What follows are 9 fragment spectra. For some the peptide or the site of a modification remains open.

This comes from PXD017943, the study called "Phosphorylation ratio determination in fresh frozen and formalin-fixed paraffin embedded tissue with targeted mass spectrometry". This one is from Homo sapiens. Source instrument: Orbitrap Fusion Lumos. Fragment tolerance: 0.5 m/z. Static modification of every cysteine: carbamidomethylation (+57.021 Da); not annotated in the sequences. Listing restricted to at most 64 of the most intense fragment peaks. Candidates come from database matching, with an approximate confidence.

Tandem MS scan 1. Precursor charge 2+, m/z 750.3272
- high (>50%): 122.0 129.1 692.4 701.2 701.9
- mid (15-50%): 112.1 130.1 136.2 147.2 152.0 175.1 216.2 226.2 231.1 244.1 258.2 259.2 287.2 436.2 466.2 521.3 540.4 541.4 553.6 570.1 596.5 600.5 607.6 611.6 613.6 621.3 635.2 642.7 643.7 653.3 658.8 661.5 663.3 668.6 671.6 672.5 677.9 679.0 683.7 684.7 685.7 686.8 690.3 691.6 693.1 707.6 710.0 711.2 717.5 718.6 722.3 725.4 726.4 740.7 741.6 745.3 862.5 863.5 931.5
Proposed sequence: KSAPSS(ph)PTLDCEK, 0.80 / KSAPS(ph)SPTLDCEK, 0.20
Too few site-determining ions to place the modification firmly.
Protein: Nuclear distribution protein nudE-like 1 (NDEL1, Q9GZM8)
Observed mass: 1498.640 Da
Fragment ions (best match): 129.1 -> y1-H2O+ | 147.2 -> y1+ | 216.2 -> b2+ | 258.2 -> y2-H2O+ | 259.2 -> a3+ or y2-NH3+ | 287.2 -> b3+ | 436.2 -> y3+ | 540.4 -> b6-H3PO4+ | 607.6 -> y10++ | 621.3 -> b6-NH3+ | 642.7 -> y11++ | 701.2 -> p-H3PO4++ | 741.6 -> p-H2O++ | 862.5 -> y7+ | 863.5 -> y7+ M+1 | 931.5 -> b9-H2O+ or y8-H3PO4+

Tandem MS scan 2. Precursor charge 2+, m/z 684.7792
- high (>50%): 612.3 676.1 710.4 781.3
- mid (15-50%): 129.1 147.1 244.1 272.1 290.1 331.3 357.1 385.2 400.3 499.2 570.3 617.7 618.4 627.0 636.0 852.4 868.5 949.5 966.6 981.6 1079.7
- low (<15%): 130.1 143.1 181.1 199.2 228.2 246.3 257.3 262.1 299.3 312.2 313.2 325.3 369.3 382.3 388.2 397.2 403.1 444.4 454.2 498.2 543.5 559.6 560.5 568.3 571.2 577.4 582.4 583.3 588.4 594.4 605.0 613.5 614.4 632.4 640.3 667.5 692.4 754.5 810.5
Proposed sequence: ECINAAPDS(ph)PSK, 0.95
Precursor mass error: +0.7 ppm
Protein: BRCA1-associated protein (BRAP, Q7Z569)
Observed mass: 1367.544 Da
Fragment ions: 129.1 -> y1-H2O+ | 147.1 -> y1+ | 262.1 -> a2+ | 272.1 -> b2-H2O+ | 290.1 -> b2+ | 331.3 -> y3+ | 385.2 -> b3-H2O+ | 400.3 -> y4-H3PO4+ | 403.1 -> b3+ | 498.2 -> y4+ | 499.2 -> b4-H2O+ | 570.3 -> b5-H2O+ | 588.4 -> b5+ | 612.3 -> y6-H3PO4+ | 636.0 -> p-H3PO4++ | 676.1 -> p-H2O++ | 710.4 -> y6+ | 754.5 -> y8-H3PO4+ | 781.3 -> y7+ | 852.4 -> y8+ | 868.5 -> y9-H3PO4+ | 966.6 -> y9+ | 981.6 -> y10-H3PO4+ | 1079.7 -> y10+

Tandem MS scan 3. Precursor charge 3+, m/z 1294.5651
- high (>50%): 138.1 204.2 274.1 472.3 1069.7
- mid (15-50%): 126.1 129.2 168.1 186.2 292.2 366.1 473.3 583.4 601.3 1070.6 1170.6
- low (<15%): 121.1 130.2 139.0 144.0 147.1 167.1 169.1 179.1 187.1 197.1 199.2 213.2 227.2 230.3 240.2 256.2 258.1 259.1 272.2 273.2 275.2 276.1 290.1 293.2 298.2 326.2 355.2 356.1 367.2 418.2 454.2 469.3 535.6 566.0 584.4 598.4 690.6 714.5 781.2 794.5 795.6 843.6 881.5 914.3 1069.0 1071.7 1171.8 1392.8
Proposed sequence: unknown
Observed mass: 3880.673 Da

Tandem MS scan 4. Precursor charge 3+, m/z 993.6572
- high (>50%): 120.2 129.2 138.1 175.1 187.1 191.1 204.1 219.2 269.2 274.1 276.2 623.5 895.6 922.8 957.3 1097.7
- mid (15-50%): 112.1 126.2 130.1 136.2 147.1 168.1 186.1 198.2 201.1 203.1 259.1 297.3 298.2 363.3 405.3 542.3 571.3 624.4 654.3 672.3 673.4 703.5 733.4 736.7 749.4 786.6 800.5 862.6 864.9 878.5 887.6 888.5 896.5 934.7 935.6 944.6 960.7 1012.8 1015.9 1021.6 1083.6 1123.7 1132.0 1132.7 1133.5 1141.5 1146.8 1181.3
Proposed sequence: AFGESS(ph)T(ph)ES(ph)DEEEEEGCGHTHCVR, 0.35 / AFGES(ph)S(ph)TES(ph)DEEEEEGCGHTHCVR, 0.30 / AFGES(ph)ST(ph)ES(ph)DEEEEEGCGHTHCVR, 0.25 / AFGES(ph)S(ph)T(ph)ESDEEEEEGCGHTHCVR, 0.05
Too few site-determining ions to place the modification firmly.
Protein: E3 ubiquitin-protein ligase PPP1R11 (PPP1R11, O60927)
Observed mass: 2977.950 Da
Fragment ions (best match): 120.2 -> imm(F) | 175.1 -> y1+ | 191.1 -> a2+ | 201.1 -> b2-H2O+ | 219.2 -> b2+ | 259.1 -> b3-NH3+ | 274.1 -> y2+ | 276.2 -> b3+ | 405.3 -> b4+ or y6++ | 571.3 -> y4+ | 672.3 -> y5+ | 800.5 -> y13++ | 864.9 -> y14++ | 922.8 -> y15++ | 960.7 -> p-H3PO4+++ | 1083.6 -> y9+

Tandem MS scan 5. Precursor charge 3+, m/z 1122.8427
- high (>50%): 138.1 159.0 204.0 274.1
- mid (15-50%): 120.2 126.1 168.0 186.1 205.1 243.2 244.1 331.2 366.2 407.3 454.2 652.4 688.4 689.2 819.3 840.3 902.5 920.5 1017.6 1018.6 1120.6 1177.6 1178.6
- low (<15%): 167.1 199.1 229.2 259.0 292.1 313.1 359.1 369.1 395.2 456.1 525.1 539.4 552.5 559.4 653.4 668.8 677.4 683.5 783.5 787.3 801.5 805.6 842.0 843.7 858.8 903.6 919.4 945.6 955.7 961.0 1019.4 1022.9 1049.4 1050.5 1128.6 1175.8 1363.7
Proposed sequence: RSDAEEVDFAGWLCSTIGLNQPST(ph)PTHAAGV, 0.80 / RSDAEEVDFAGWLCSTIGLNQPS(ph)TPTHAAGV, 0.15
Too few site-determining ions to place the modification firmly.
Protein: Dual specificity mitogen-activated protein kinase kinase 1 (MAP2K1, Q02750)
Observed mass: 3365.506 Da
Fragment ions (best match): 120.2 -> imm(F) | 159.0 -> imm(W) | 331.2 -> a3+ | 359.1 -> b3+ | 454.2 -> y5+ | 559.4 -> b5+ | 652.4 -> y7+ | 688.4 -> b6+ | 787.3 -> b7+ | 902.5 -> b8+ | 903.6 -> b8+ M+1 | 920.5 -> y9+ | 1017.6 -> y10+ | 1018.6 -> y10+ M+1 | 1120.6 -> b10+ | 1128.6 -> y11-NH3+ | 1175.8 -> b21++ | 1177.6 -> b11+ | 1178.6 -> b11+ M+1 | 1363.7 -> b12+

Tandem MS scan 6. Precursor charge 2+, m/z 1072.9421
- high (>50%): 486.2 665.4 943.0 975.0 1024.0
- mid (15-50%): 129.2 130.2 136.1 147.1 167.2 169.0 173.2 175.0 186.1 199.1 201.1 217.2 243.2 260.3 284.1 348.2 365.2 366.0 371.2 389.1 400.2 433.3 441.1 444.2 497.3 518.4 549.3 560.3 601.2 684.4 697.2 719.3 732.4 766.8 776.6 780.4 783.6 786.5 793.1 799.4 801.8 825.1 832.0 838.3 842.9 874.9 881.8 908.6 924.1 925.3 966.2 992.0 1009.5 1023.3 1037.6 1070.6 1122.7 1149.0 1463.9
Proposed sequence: SLM(ox)S(ph)S(ph)PEDLTKDFEELK, 0.98
Precursor mass error: +1.1 ppm
Protein: Microtubule-associated protein 1B (MAP1B, P46821)
Observed mass: 2143.870 Da
Fragment ions: 129.2 -> y1-H2O+ | 147.1 -> y1+ | 173.2 -> a2+ | 201.1 -> b2+ | 243.2 -> y2-NH3+ | 260.3 -> y2+ | 348.2 -> b3+ | 371.2 -> y3-H2O+ | 389.1 -> y3+ | 518.4 -> y4+ | 665.4 -> y5+ | 732.4 -> y12++ | 780.4 -> y6+ | 908.6 -> y7+ | 924.1 -> y15-H3PO4++ | 1009.5 -> y8+ | 1023.3 -> b8+ | 1024.0 -> p-H3PO4++ | 1122.7 -> y9+ | 1463.9 -> y12+

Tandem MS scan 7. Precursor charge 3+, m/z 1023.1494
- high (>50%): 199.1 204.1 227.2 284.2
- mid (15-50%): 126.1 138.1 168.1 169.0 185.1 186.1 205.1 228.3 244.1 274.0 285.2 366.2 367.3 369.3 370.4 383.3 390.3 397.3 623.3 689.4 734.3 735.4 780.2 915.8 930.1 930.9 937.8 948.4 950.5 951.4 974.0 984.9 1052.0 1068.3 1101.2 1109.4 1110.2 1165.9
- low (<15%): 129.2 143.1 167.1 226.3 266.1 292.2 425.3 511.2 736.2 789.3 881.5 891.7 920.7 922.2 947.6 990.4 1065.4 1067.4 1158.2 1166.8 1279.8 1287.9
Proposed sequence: LLGLNELDDLLGKES(ph)PSKDSEPSCWGK, 0.85 / LLGLNELDDLLGKESPS(ph)KDSEPSCWGK, 0.10
Too few site-determining ions to place the modification firmly.
Precursor mass error: +0.2 ppm
Protein: Plakophilin-4 (PKP4, Q99569)
Observed mass: 3066.426 Da
Fragment ions (best match): 186.1 -> y2-H2O+ | 199.1 -> a2+ | 204.1 -> y2+ | 227.2 -> b2+ | 284.2 -> b3+ | 369.3 -> a4+ | 390.3 -> y3+ | 397.3 -> b4+ | 511.2 -> b5+ | 623.3 -> b6-NH3+ | 734.3 -> y6+ | 930.1 -> y16++ | 950.5 -> y8+ | 951.4 -> y8+ M+1 | 1065.4 -> y9+ | 1158.2 -> y20++

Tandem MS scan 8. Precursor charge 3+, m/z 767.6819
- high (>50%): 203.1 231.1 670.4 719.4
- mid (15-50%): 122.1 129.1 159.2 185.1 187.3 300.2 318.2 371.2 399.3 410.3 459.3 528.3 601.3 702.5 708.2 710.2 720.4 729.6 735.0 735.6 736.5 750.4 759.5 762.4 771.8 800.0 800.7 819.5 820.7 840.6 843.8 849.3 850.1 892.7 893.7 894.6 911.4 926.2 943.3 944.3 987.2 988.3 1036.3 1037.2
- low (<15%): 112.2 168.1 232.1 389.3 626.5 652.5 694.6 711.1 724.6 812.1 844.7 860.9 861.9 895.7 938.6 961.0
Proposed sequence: unknown
Observed mass: 2300.024 Da

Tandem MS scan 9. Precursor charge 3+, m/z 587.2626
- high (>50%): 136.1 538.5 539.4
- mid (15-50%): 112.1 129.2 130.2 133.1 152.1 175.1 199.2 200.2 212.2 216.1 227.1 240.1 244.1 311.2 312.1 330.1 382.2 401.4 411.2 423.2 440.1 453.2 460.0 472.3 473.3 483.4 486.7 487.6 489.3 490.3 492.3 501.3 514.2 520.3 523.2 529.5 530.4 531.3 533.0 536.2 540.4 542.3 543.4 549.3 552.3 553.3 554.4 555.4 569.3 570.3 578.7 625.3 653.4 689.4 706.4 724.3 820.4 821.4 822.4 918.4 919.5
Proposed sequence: AGGGPTLQCPPPSS(ph)PEK, 0.90 / AGGGPTLQCPPPS(ph)SPEK, 0.10
Too few site-determining ions to place the modification firmly.
Precursor mass error: +0.7 ppm
Protein: Membrane-bound acylglycerophosphatidylinositol O-acyltransferase MBOAT7 (MBOAT7, Q96N66)
Observed mass: 1758.766 Da
Fragment ions (best match): 129.2 -> b2+ or y1-H2O+ | 411.2 -> y7++ or y8-H3PO4++ | 460.0 -> y8++ | 523.2 -> y4-NH3+ | 706.4 -> y6-H2O+ | 724.3 -> y6+ | 820.4 -> y8-H3PO4+ | 821.4 -> y7+ | 822.4 -> y7+ M+1 | 918.4 -> y8+ | 919.5 -> y8+ M+1